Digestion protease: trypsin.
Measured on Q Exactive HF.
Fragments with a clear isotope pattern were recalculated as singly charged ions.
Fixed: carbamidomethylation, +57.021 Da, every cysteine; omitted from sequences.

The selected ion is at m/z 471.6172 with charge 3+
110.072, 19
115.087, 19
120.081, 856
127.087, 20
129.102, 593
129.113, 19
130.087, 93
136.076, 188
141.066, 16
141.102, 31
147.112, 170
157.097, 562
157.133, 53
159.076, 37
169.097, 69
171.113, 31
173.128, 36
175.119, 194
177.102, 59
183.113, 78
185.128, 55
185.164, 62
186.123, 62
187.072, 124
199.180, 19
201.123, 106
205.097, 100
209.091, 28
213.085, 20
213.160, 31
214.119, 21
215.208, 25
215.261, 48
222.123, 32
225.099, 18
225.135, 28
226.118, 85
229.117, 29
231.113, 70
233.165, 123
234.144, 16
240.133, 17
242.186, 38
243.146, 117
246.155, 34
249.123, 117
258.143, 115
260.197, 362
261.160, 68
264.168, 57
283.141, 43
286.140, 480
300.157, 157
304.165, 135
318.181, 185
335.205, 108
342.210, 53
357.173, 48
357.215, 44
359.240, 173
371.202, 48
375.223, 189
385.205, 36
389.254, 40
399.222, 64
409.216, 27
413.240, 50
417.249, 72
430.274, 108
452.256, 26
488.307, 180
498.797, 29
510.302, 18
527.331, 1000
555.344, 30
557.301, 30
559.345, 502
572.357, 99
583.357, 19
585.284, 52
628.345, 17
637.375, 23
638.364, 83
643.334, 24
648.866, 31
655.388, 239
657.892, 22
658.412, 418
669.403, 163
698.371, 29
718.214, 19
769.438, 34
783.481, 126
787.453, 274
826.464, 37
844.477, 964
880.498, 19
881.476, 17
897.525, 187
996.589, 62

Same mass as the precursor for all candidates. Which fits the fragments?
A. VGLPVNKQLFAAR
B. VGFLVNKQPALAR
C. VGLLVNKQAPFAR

Choice B, VGFLVNKQPALAR. Matches among the b and y ions: 4 for A, 15 for B and 3 for C.

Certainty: near certain, 99%
Fragment matches:
mz,ion
527.331,y5
120.081,imm F
129.102,a2
157.097,b2
655.388,y6
175.119,y1
897.525,y8
318.181,int(GFL)
359.240,y3
304.165,b3
783.481,y7
430.274,y4
638.364,y6-NH3
417.249,b4
996.589,y9
264.168,y5^2
342.210,y3-NH3
371.202,int(NKQ)
389.254,a4
246.155,y2
648.866,y12-NH3^2
555.344,y10^2
498.797,y9^2
880.498,y8-NH3
129.113,imm R
510.302,y5-NH3